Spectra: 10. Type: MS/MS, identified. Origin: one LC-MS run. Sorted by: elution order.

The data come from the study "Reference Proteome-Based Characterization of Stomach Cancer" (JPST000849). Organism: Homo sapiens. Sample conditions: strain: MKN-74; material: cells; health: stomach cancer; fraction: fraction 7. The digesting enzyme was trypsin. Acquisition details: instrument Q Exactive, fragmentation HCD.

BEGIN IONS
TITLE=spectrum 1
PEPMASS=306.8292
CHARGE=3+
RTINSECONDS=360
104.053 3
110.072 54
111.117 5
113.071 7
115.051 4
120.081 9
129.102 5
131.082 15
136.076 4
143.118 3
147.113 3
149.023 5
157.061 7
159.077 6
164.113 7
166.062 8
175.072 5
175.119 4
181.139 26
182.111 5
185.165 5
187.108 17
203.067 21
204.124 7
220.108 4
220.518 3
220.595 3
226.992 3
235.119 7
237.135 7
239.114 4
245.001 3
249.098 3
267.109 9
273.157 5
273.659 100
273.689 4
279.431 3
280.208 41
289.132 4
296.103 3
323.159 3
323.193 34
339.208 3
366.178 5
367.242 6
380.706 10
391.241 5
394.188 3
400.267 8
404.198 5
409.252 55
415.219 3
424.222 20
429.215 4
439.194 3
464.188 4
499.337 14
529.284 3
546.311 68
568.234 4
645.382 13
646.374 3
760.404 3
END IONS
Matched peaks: 181.139 (y1+ +R(+6.02)), 280.208 (y2+ +V), 409.252 (y3+ +E), 546.311 (y4+ +H), 273.659 (y4++), 645.382 (y5+ +V), 323.193 (y5++), 760.404 (y6+ +D), 380.706 (y6++), 424.222 (y7++ +S), 159.077 (b2+ +AS), 164.113 (y1-NH3+), 391.241 (y3-H2O+), 529.284 (y4-NH3+), 415.219 (y7-H2O++), 131.082 (a2+), 175.072 (internal SD-CO), 203.067 (internal SD), 237.135 (internal VH), 239.114 (internal HE-CO), 249.098 (internal HE-H2O), 267.109 (internal HE), 366.178 (internal VHE), 439.194 (internal SDVH), 110.072 (H immonium)
Hits:
1) ASDVHEVR(+6.02), firm
Mass error: -0.5 ppm | Explained intensity: 73% | Backbone bonds with an ion: 7 of 7 | Source protein: Pyruvate kinase PKM (PKM, P14618) | Neutral mass: 917.466 Da | Stretches of unproven order: none

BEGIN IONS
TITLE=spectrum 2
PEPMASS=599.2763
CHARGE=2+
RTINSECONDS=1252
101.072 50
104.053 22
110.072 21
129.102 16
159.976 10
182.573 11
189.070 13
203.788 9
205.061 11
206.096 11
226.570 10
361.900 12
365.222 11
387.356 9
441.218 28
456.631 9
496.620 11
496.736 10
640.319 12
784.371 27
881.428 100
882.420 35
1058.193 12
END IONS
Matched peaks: 365.222 (y3+ +PSR(+6.02)), 640.319 (y6+ +GSM), 784.371 (y8+ +GS), 881.428 (y9+ +P), 441.218 (y9++), 189.070 (b2+ +MG), 496.736 (y10-NH3++), 101.072 (Q immonium), 104.053 (M immonium)
Hits:
1) MGQPGSGSMPSR(+6.02), good
Mass error: +0.6 ppm | Explained intensity: 59% | Backbone bonds with an ion: 5 of 11 | Source protein: Ataxin-2 (ATXN2, Q99700) | Neutral mass: 1196.538 Da | Stretches of unproven order: M1-G2, G5-S6, G7-M9, P10-R12

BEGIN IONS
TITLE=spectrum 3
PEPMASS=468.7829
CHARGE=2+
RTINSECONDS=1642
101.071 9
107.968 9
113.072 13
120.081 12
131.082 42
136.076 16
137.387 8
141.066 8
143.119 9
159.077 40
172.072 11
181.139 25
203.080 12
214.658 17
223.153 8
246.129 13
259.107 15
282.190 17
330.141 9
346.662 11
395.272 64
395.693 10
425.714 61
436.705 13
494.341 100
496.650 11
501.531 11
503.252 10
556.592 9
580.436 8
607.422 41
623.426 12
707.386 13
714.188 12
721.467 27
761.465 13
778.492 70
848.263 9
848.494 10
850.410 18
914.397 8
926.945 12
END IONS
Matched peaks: 181.139 (y1+ +R(+6.02)), 282.190 (y2+ +T), 395.272 (y3+ +I), 494.341 (y4+ +V), 607.422 (y5+ +L), 721.467 (y6+ +N), 778.492 (y7+ +G), 159.077 (b2+ +AS), 330.141 (b4+ +GN), 761.465 (y7-NH3+), 848.494 (y8-NH3+), 141.066 (b2-H2O+), 131.082 (a2+), 172.072 (internal GN), 259.107 (internal SGN)
Hits:
1) ASGNLVITR(+6.02), firm
Mass error: +1.8 ppm | Explained intensity: 58% | Backbone bonds with an ion: 7 of 8 | Source protein: Structural maintenance of chromosomes protein 5 (SMC5, Q8IY18) | Neutral mass: 935.551 Da | Stretches of unproven order: A1-S2

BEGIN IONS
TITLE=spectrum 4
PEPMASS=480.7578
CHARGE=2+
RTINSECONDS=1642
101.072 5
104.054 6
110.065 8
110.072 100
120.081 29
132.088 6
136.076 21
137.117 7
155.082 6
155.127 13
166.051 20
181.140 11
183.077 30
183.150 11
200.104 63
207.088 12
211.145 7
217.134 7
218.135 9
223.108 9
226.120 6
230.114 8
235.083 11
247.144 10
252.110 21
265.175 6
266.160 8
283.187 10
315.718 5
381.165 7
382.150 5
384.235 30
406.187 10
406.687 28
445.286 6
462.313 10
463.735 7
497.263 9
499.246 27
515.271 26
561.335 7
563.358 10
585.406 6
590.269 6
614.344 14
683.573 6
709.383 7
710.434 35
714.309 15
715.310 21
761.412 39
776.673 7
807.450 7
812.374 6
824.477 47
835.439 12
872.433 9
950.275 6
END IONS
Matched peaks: 155.127 (y1+ +K(+8.01)), 283.187 (y2+ +Q), 384.235 (y3+ +T), 515.271 (y4+ +M), 614.344 (y5+ +V), 761.412 (y6+ +F), 200.104 (b2+ +AQ), 137.117 (y1-H2O+), 265.175 (y2-H2O+), 266.160 (y2-NH3+), 497.263 (y4-H2O+), 183.077 (b2-NH3+), 101.072 (Q immonium), 104.054 (M immonium), 120.081 (F immonium)
Hits:
1) AQFVMTQK(+8.01), firm
Mass error: +2.1 ppm | Explained intensity: 33% | Backbone bonds with an ion: 6 of 7 | Source protein: Telomere length regulation protein TEL2 homolog (TELO2, Q9Y4R8) | Neutral mass: 959.501 Da | Stretches of unproven order: A1-Q2

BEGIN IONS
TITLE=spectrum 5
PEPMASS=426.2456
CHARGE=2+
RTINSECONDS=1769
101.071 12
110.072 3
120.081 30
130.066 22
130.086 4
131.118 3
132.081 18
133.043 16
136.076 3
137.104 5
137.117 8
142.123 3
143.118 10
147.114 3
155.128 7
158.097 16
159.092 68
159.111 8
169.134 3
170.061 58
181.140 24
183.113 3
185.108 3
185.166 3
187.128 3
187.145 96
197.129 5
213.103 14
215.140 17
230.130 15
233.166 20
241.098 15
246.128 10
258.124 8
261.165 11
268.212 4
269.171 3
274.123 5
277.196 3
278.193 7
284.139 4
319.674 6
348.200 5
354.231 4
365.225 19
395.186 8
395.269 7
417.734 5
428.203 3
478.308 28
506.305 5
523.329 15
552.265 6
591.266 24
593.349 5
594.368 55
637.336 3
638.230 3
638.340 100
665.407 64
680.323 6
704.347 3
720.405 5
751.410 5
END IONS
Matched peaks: 181.140 (y1+ +R(+6.02)), 395.269 (y3+ +TI), 523.329 (y4+ +Q), 594.368 (y5+ +A), 665.407 (y6+ +A), 258.124 (b2+ +WA), 277.196 (y2-NH3+), 506.305 (y4-NH3+), 230.130 (a2+), 417.734 (precursor-NH3++), 101.071 (Q immonium), 159.092 (W immonium)
Hits:
1) WAAQTIR(+6.02), firm
Mass error: +1.2 ppm | Explained intensity: 29% | Backbone bonds with an ion: 5 of 6 | Source protein: Unconventional myosin-Ic (MYO1C, O00159) | Neutral mass: 850.477 Da | Stretches of unproven order: T5-I6

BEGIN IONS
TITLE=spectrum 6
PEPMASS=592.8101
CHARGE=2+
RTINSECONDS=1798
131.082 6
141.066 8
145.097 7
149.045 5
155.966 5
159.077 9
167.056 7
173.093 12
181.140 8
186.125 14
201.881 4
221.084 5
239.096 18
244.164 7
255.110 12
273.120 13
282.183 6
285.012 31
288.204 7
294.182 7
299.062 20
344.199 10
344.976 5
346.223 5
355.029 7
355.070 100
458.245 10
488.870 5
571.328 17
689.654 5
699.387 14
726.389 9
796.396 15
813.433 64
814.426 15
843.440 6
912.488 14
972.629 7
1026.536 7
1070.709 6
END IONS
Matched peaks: 181.140 (y1+ +R(+6.02)), 344.199 (y2+ +Y), 458.245 (y3+ +N), 571.328 (y4+ +L), 699.387 (y5+ +Q), 813.433 (y6+ +N), 912.488 (y7+ +V), 1026.536 (y8+ +N), 159.077 (b2+ +GT), 273.120 (b3+ +N), 796.396 (y6-NH3+), 141.066 (b2-H2O+), 255.110 (b3-H2O+), 131.082 (a2+)
Hits:
1) GTNVNQLNYR(+6.02), firm
Mass error: +1.3 ppm | Explained intensity: 39% | Backbone bonds with an ion: 8 of 9 | Source protein: Inositol polyphosphate 5-phosphatase OCRL (OCRL, Q01968) | Neutral mass: 1183.606 Da | Stretches of unproven order: G1-T2

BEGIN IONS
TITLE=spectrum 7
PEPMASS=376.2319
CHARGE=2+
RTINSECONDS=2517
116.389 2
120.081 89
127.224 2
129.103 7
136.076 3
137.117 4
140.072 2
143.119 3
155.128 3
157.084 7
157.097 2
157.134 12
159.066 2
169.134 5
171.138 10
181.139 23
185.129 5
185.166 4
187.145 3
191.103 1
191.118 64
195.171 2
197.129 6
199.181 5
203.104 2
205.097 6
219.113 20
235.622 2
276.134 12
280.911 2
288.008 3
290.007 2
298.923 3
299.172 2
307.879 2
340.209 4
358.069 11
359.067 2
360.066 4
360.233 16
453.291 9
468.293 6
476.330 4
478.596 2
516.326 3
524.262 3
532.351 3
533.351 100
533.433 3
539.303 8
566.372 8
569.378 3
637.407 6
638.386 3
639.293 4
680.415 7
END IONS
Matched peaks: 181.139 (y1+ +R(+6.02)), 476.330 (y4+ +VPV), 533.351 (y5+ +G), 680.415 (y6+ +F), 219.113 (b2+ +AF), 276.134 (b3+ +G), 360.233 (y3-NH3+), 516.326 (y5-NH3+), 191.118 (a2+), 129.103 (internal GV-CO), 157.097 (internal GV), 169.134 (internal VP-CO), 197.129 (internal VP), 205.097 (internal FG), 120.081 (F immonium)
Hits:
1) AFGVPVR(+6.02), good
Mass error: +1.1 ppm | Explained intensity: 68% | Backbone bonds with an ion: 4 of 6 | Source protein: Cyclin-dependent kinase 2 (CDK2, P24941) | Neutral mass: 750.449 Da | Stretches of unproven order: V4-V6

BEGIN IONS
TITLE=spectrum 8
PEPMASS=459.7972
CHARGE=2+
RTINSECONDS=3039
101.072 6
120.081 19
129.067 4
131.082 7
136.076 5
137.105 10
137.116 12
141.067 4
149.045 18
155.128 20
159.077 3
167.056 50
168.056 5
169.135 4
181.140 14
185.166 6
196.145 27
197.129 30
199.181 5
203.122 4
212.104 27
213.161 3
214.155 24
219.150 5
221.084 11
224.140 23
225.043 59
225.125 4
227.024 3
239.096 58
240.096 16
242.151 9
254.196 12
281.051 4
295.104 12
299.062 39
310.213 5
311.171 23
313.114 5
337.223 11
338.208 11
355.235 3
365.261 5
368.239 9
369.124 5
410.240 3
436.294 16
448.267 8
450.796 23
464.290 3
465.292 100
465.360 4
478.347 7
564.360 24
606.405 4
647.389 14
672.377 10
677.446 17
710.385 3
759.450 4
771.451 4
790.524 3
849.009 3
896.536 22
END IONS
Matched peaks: 155.128 (y1+ +K(+8.01)), 254.196 (y2+ +V), 368.239 (y3+ +N), 465.292 (y4+ +P), 564.360 (y5+ +V), 677.446 (y6+ +I), 790.524 (y7+ +L), 242.151 (b2+ +QL), 355.235 (b3+ +I), 137.116 (y1-H2O+), 448.267 (y4-NH3+), 224.140 (b2-H2O+), 225.125 (b2-NH3+), 337.223 (b3-H2O+), 338.208 (b3-NH3+), 436.294 (b4-H2O+), 647.389 (b6-H2O+), 101.072 (a1+), 214.155 (a2+), 450.796 (precursor-H2O++), 310.213 (internal IVP), 311.171 (internal VPN), 410.240 (internal VPNV)
Hits:
1) QLIVPNVK(+8.01), firm
Mass error: +1.0 ppm | Explained intensity: 42% | Backbone bonds with an ion: 7 of 7 | Source protein: AP-3 complex subunit beta-1 (AP3B1, O00203) | Neutral mass: 917.580 Da | Stretches of unproven order: none

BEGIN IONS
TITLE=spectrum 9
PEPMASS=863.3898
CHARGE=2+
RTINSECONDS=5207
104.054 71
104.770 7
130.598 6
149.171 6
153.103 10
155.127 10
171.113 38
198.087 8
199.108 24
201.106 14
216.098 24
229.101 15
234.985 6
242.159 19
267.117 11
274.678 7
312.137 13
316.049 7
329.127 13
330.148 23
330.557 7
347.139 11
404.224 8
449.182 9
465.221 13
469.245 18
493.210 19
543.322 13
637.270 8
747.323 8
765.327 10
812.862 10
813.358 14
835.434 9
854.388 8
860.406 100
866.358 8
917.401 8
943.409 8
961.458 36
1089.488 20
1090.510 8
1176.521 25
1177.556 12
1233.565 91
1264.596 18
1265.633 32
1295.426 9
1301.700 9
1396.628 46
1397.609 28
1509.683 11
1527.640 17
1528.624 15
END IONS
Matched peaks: 469.245 (y5+), 860.406 (y8+ +PMY), 961.458 (y9+ +T), 1089.488 (y10+ +Q), 1176.521 (y11+ +S), 1233.565 (y12+ +G), 1396.628 (y13+ +Y), 1527.640 (y14+ +M), 812.862 (y15++ +P), 199.108 (b2+ +TP), 330.148 (b3+ +M), 493.210 (b4+ +Y), 637.270 (b6+ +GS), 765.327 (b7+ +Q), 866.358 (b8+ +T), 1509.683 (y14-H2O+), 312.137 (b3-H2O+), 747.323 (b7-H2O+), 1528.624 (b15-NH3+), 171.113 (a2+), 854.388 (precursor-H2O++), 198.087 (internal SQ-H2O), 201.106 (internal PM-CO), 216.098 (internal SQ), 229.101 (internal PM), 449.182 (internal PMYG), 104.054 (M immonium), 813.358 (y15++ isotope)
Hits:
1) TPMYGSQTPMYGSGSR(+6.02), firm
Mass error: +3.3 ppm | Explained intensity: 71% | Backbone bonds with an ion: 9 of 15 | Source protein: Transcription elongation factor SPT5 (SUPT5H, O00267) | Neutral mass: 1724.765 Da | Stretches of unproven order: P9-Y11, G12-R16

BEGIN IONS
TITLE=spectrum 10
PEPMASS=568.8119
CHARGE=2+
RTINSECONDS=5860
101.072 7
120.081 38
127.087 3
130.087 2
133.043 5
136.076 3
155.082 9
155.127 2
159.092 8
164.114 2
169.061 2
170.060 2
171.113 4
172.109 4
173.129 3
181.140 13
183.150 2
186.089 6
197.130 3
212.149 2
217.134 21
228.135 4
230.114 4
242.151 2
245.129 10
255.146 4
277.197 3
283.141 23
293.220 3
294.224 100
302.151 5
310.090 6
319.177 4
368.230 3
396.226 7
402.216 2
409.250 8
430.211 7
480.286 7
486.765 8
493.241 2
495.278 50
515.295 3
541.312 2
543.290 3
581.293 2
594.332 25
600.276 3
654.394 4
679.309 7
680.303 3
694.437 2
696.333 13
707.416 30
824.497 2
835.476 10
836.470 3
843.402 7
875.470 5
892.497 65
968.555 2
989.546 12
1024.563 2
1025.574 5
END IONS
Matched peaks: 181.140 (y1+ +R(+6.02)), 294.224 (y2+ +L), 409.250 (y3+ +D), 480.286 (y4+ +A), 594.332 (y5+ +N), 707.416 (y6+ +L), 835.476 (y7+ +Q), 892.497 (y8+ +G), 989.546 (y9+ +P), 495.278 (y9++), 245.129 (b2+ +FP), 302.151 (b3+ +G), 430.211 (b4+ +Q), 543.290 (b5+ +L), 843.402 (b8+ +NAD), 164.114 (y1-NH3+), 277.197 (y2-NH3+), 875.470 (y8-NH3+), 486.765 (y9-NH3++), 217.134 (a2+), 402.216 (a4+), 127.087 (internal PG-CO), 155.082 (internal PG), 186.089 (internal GQ), 228.135 (internal LN), 242.151 (internal QL), 283.141 (internal PGQ), 396.226 (internal PGQL), 101.072 (Q immonium), 120.081 (F immonium)
Hits:
1) FPGQLNADLR(+6.02), firm
Mass error: +1.0 ppm | Explained intensity: 80% | Backbone bonds with an ion: 9 of 9 | Neutral mass: 1135.609 Da | Stretches of unproven order: none